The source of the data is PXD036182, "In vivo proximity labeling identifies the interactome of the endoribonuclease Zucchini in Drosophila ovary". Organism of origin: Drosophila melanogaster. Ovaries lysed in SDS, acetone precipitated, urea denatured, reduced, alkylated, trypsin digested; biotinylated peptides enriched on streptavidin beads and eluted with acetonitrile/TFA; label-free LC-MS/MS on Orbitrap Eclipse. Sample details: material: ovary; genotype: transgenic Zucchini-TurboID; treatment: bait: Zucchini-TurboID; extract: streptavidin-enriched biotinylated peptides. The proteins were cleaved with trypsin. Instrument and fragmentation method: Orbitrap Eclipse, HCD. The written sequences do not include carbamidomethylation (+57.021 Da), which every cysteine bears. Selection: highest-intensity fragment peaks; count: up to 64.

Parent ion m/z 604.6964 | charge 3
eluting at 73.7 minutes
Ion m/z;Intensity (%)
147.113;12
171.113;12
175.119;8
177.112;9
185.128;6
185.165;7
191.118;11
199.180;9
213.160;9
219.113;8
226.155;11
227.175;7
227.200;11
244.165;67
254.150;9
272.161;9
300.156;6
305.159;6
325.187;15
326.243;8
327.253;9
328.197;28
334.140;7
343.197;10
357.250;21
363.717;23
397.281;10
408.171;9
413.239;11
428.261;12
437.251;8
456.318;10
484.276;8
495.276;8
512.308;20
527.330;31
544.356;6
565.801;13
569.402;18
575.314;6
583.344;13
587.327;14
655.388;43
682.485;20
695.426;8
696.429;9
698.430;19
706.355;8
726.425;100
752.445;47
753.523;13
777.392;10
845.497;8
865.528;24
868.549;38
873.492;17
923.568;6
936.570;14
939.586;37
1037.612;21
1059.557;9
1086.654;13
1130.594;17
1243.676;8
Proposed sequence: SRLAVQAFADALLVIPK
Confidence in the match: almost certain, 99%
Other candidates: none
Mass error: +0.3 ppm
Share of listed intensity explained: 69%
Bonds covered: 13 of 16
Taxon: Drosophila melanogaster
Order not shown by the fragments: S1-A4
Peaks accounted for:
b7+	726.425
y2+	244.165
b6+	655.388
y8+	868.549
y9+	939.586
b5+	527.330
b6++	328.197
b7++	363.717
y3+	357.250
y6+	682.485
a7+	698.430
y5+	569.402
b8+	873.492
b11+	1130.594
b11++	565.801
y7+	753.523
y10+	1086.654
b4+	428.261
int AV	171.113
y1+	147.113
int DALL	413.239
int AF-CO	191.118
y2-H2O+	226.155
int ALLV	397.281
y4+	456.318
b10+	1059.557
int LL-CO	199.180
int LV	213.160
int LLV	326.243
a8+	845.497
int AF	219.113
b12+	1243.676
b8++	437.251
int LL	227.175
int FAD	334.140
int LV-CO	185.165
int DAL	300.156
int LA	185.128